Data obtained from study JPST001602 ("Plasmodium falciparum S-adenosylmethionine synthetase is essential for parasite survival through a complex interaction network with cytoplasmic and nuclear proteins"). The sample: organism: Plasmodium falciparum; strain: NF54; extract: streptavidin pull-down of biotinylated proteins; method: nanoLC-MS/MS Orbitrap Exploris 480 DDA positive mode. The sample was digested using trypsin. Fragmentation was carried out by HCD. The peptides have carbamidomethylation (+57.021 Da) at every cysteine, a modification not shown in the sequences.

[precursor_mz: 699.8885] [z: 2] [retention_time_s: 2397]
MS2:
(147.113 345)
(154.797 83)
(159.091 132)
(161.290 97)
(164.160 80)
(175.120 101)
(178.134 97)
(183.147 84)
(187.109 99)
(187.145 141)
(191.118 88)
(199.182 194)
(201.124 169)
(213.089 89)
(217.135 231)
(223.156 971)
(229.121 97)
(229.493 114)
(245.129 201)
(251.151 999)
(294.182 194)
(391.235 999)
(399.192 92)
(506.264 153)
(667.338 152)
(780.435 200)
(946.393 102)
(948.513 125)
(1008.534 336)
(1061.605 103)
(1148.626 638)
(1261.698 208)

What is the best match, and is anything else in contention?
HLSLSELIDPFK
Match confidence: 99%

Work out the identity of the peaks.
- y3, 391.235
- b2, 251.151
- a2, 223.156
- y10, 1148.626
- y1, 147.113
- b9, 1008.534
- internal-PF-CO, 217.135
- y11, 1261.698
- internal-PF, 245.129
- b7, 780.435
- y2, 294.182
- internal-LS, 201.124
- y4, 506.264
- b6, 667.338
- y8, 948.513
- y9, 1061.605
- internal-ID, 229.121
- internal-DP, 213.089

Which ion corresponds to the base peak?
For m/z 391.235, the assignment is y3: the last 3 residues (PFK), charge 1+.

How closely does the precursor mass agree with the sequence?
The calculated value is m/z 699.8850, and the resulting error is +5.0 ppm.

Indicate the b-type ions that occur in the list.
b2, b6, b7 and b9.

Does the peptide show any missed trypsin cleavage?
The peptide contains none.